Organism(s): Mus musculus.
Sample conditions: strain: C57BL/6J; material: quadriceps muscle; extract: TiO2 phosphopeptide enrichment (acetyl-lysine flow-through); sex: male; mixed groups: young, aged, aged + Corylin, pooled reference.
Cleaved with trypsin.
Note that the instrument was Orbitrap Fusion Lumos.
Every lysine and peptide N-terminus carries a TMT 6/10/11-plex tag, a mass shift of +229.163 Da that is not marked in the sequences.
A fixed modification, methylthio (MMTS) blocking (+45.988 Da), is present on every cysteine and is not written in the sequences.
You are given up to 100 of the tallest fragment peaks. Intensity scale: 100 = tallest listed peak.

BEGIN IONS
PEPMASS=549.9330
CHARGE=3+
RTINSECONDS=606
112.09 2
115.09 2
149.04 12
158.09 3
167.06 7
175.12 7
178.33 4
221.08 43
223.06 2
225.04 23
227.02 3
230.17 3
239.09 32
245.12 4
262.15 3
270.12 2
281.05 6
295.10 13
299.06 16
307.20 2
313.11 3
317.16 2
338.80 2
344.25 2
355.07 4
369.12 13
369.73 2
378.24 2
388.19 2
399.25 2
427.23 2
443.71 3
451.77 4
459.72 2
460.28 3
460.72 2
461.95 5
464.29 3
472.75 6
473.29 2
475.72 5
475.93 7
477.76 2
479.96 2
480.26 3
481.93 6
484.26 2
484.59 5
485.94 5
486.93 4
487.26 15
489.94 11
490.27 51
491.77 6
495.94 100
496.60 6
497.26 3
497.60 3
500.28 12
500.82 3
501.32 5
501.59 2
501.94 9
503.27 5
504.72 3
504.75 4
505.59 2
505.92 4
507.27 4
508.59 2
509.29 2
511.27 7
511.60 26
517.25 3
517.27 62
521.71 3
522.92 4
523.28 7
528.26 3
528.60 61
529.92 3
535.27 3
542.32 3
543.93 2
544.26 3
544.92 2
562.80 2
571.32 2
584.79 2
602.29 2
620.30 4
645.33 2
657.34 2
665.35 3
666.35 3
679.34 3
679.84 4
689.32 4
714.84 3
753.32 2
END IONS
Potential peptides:
- RSS[Phospho]VRSDAAM[Oxidation]SR [0.75]
- RS[Phospho]SVRSDAAM[Oxidation]SR [0.15]
From protein: Junctophilin-1 (Jph1, Q9ET80) | Species: Mus musculus
Fragment ions under the best match: {"175.12": "y1 +R", "262.15": "y2 +S", "753.32": "y7", "504.75": "y9++ +VR", "584.79": "b8++", "620.30": "b9++ +A", "158.09": "y1-NH3", "245.12": "y2-NH3", "487.26": "y5-CH4SO", "602.29": "y6-CH4SO", "689.32": "y7-CH4SO", "472.75": "y9-CH4SO++", "542.32": "b3-H3PO4", "399.25": "b5-H3PO4++", "500.28": "b7-H3PO4++", "571.32": "b9-H3PO4++", "517.27": "precursor-H3PO4+++", "528.60": "precursor-CH4SO+++", "543.93": "precursor-H2O+++", "544.26": "precursor-NH3+++", "112.09": "Imm-R-NH3", "230.17": "cleaved tag"}